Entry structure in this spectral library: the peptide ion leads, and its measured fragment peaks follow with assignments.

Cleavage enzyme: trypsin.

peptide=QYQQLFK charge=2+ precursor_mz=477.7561
[
* 72.081 = 0.09
* 78.608 = 0.02
* 83.060 = 0.05
* 84.044 = 0.62 "immonium Q-17"
* 84.081 = 0.50 "immonium K-17"
* 86.096 = 0.51 "immonium L/I"
* 92.431 = 0.06
* 101.071 = 0.69 "a1"
* 101.107 = 0.02 "immonium K"
* 102.055 = 0.02
* 120.081 = 0.59 "immonium F"
* 129.066 = 0.05
* 129.102 = 0.62 "y1-18"
* 130.086 = 0.54 "y1-17"
* 136.076 = 0.46 "immonium Y"
* 146.093 = 0.03
* 147.113 = 0.78 "y1"
* 153.066 = 0.03
* 202.086 = 0.10
* 219.896 = 0.02
* 227.278 = 0.02
* 233.164 = 0.08 "int(LF-28)"
* 239.113 = 0.03
* 240.097 = 0.11
* 242.150 = 0.03 "int(QL)"
* 246.124 = 0.20
* 247.107 = 1.00
* 257.125 = 0.13 "int(QQ)"
* 261.160 = 0.03 "int(LF)"
* 264.134 = 0.18 "a2"
* 274.119 = 0.17 "b2-18"
* 275.103 = 0.19 "b2-17"
* 276.171 = 0.12 "y2-18"
* 292.129 = 0.12 "b2"
* 294.181 = 0.57 "y2"
* 353.184 = 0.10
* 402.176 = 0.12 "b3-18"
* 403.159 = 0.25 "b3-17"
* 404.169 = 0.03
* 407.264 = 0.18 "y3"
* 419.205 = 0.05
* 420.187 = 0.13 "b3"
* 468.751 = 0.03 "p-18(2+)"
* 502.241 = 0.04
* 517.315 = 0.04 "y4-18"
* 518.299 = 0.15 "y4-17"
* 530.235 = 0.39 "b4-18"
* 531.228 = 0.20
* 535.324 = 0.12 "y4"
* 615.328 = 0.04
* 628.353 = 0.03
* 629.328 = 0.03
* 643.319 = 0.19 "b5-18"
* 645.370 = 0.04
* 646.355 = 0.26 "y5-17"
* 663.380 = 0.12 "y5"
* 703.640 = 0.03
* 826.441 = 0.04 "y6"
]
Est. probability: 0.99

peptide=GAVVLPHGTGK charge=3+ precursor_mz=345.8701
[
* 72.081 = 1.00 "immonium V"
* 74.060 = 0.04 "y1(2+)"
* 84.045 = 0.02
* 84.081 = 0.08 "immonium K-17"
* 86.097 = 0.29 "immonium L/I"
* 98.984 = 0.06
* 101.071 = 0.43 "a2"
* 106.032 = 0.05
* 110.071 = 0.05 "immonium H"
* 129.066 = 0.15 "b2"
* 129.102 = 0.08 "y1-18"
* 130.086 = 0.06 "y1-17"
* 143.118 = 0.06
* 147.113 = 0.02 "y1"
* 157.098 = 0.01
* 166.061 = 0.02
* 171.149 = 0.23 "int(VV-28)"
* 173.129 = 0.03
* 174.993 = 0.04
* 183.113 = 0.02
* 185.165 = 0.21 "int(VL-28)"
* 195.088 = 0.02 "int(HG)"
* 199.144 = 0.16 "int(VV)"
* 204.135 = 0.03 "y2"
* 213.160 = 0.05 "int(VL)"
* 217.109 = 0.02
* 228.135 = 0.03 "b3"
* 235.120 = 0.07 "int(PH)"
* 344.194 = 0.02 "y4-18"
* 362.203 = 0.10 "y4"
* 450.210 = 0.02 "int(PHGTG)"
* 481.255 = 0.03 "y5-18"
* 499.263 = 0.11 "y5"
* 509.248 = 0.03
* 533.218 = 0.02
* 561.284 = 0.02
* 578.303 = 0.04 "y6-18"
* 596.315 = 0.28 "y6"
* 709.403 = 0.05 "y7"
* 719.381 = 0.02
]
Est. probability: 0.99

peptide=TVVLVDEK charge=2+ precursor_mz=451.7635
[
* 69.070 = 0.01
* 70.029 = 0.01
* 70.065 = 0.03
* 72.081 = 0.21 "immonium V"
* 74.060 = 0.07 "a1"
* 84.044 = 0.07 "immonium E-18"
* 84.081 = 0.09 "immonium K-17"
* 86.096 = 0.26 "immonium L/I"
* 88.039 = 0.11 "immonium D"
* 98.984 = 0.02
* 101.071 = 0.15
* 102.055 = 0.02 "immonium E"
* 110.071 = 0.07
* 120.081 = 0.01
* 128.107 = 0.06
* 129.102 = 0.16 "y1-18"
* 130.086 = 0.06 "y1-17"
* 143.045 = 0.01
* 147.113 = 0.12 "y1"
* 155.118 = 0.01
* 171.149 = 0.02 "int(VV-28)"
* 173.128 = 1.00 "a2"
* 185.056 = 0.08
* 185.165 = 0.10 "int(VL-28)"
* 187.108 = 0.05 "int(VD-28)"
* 187.144 = 0.01
* 199.144 = 0.01 "int(VV)"
* 201.123 = 0.29 "b2"
* 203.066 = 0.04
* 209.103 = 0.02
* 210.950 = 0.01
* 213.160 = 0.10 "int(VL)"
* 215.102 = 0.03 "int(VD)"
* 215.139 = 0.02
* 217.081 = 0.01 "int(DE-28)"
* 231.061 = 0.02
* 240.134 = 0.03
* 244.166 = 0.05
* 245.076 = 0.02 "int(DE)"
* 258.145 = 0.12 "y2-18"
* 267.115 = 0.04
* 276.155 = 0.13 "y2"
* 300.191 = 0.03 "b3"
* 308.171 = 0.01
* 312.228 = 0.02 "int(VVL)"
* 328.187 = 0.03 "int(LVD)"
* 344.145 = 0.03 "int(VDE)"
* 373.172 = 0.01 "y3-18"
* 388.255 = 0.01
* 391.182 = 0.10 "y3"
* 406.192 = 0.02
* 427.255 = 0.02 "int(VLVD)"
* 436.216 = 0.02
* 457.227 = 0.02 "int(LVDE)"
* 463.252 = 0.02
* 490.250 = 0.09 "y4"
* 587.349 = 0.01
* 603.333 = 0.09 "y5"
* 658.389 = 0.02
* 689.417 = 0.01
* 702.401 = 0.15 "y6"
]
Est. probability: 0.99

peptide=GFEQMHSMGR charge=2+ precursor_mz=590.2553
[
* 84.044 = 0.24 "immonium E-18"
* 84.081 = 0.28
* 84.085 = 0.04
* 86.096 = 1.00
* 87.055 = 0.04
* 94.583 = 0.03
* 101.071 = 0.14 "immonium Q"
* 102.055 = 0.20 "immonium E"
* 110.071 = 0.22 "immonium H"
* 120.081 = 0.46 "immonium F"
* 122.313 = 0.03
* 129.066 = 0.05
* 129.102 = 0.25
* 130.087 = 0.04
* 131.118 = 0.06
* 135.983 = 0.03
* 136.076 = 0.14
* 142.413 = 0.03
* 143.234 = 0.04
* 147.076 = 0.04
* 147.112 = 0.14
* 158.092 = 0.04 "y1-17"
* 175.118 = 0.13 "y1"
* 177.102 = 0.87 "a2"
* 193.097 = 0.07
* 200.559 = 0.03
* 205.097 = 0.47 "b2"
* 225.098 = 0.05 "int(HS)"
* 232.141 = 0.06 "y2"
* 240.098 = 0.07 "int(EQ-18)"
* 242.150 = 0.07
* 249.159 = 0.04
* 258.108 = 0.07 "int(EQ)"
* 269.106 = 0.03 "int(MH)"
* 306.160 = 0.04
* 313.116 = 0.05
* 331.126 = 0.05
* 334.140 = 0.06 "b3"
* 350.124 = 0.04
* 363.178 = 0.04 "y3"
* 372.815 = 0.04
* 427.840 = 0.04
* 450.213 = 0.42 "y4"
* 490.262 = 0.05
* 532.569 = 0.04
* 587.273 = 0.47 "y5"
* 645.360 = 0.06
* 718.308 = 0.35 "y6"
* 758.444 = 0.05
* 786.166 = 0.04
* 828.354 = 0.04 "y7-18"
* 829.346 = 0.07 "y7-17"
* 846.364 = 0.21 "y7"
* 904.439 = 0.05
* 938.448 = 0.08
* 975.402 = 0.13 "y8"
]
Est. probability: 0.99